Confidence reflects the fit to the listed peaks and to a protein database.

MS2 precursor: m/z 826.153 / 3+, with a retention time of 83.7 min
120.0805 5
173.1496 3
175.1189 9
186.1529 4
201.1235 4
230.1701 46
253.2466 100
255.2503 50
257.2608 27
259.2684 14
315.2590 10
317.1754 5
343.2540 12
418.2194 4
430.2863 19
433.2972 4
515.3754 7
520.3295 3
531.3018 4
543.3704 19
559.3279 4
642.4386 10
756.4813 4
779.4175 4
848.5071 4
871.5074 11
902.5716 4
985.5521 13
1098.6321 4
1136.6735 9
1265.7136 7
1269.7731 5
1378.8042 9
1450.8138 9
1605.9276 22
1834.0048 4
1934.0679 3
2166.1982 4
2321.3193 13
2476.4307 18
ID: [TMT6plex]-LSLVNDGGIIEK[TMT6plex]TFLWGR, high, 99%
Mods: a TMT 6/10/11-plex tag on the N-terminus and a TMT 6/10/11-plex tag on K12
Intensity explained: 49%
Backbone bonds with an ion: 14 of 17
Order not shown by the fragments: T13-F14, W16-G17
Explained peaks: [(230.1701, "intact tag"), (1605.9276, "y12"), (430.2863, "b2"), (543.3704, "b3"), (2476.4307, "p"), (985.5521, "b8"), (343.2540, "b1"), (871.5074, "b6"), (642.4386, "b4"), (315.2590, "a1"), (1136.6735, "y7"), (1378.8042, "y9"), (175.1189, "y1"), (1265.7136, "y8"), (515.3754, "a3"), (120.0805, "immonium F"), (1098.6321, "b9"), (779.4175, "y6"), (418.2194, "y3"), (756.4813, "b5"), (531.3018, "y4"), (1934.0679, "y15")]

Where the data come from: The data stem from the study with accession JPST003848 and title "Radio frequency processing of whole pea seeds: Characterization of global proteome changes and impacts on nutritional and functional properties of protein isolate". Species of origin: Lathyrus oleraceus subsp. oleraceus. Sample details: material: seed protein isolate. The protein sample was treated with trypsin for digestion. Acquired on Q Exactive.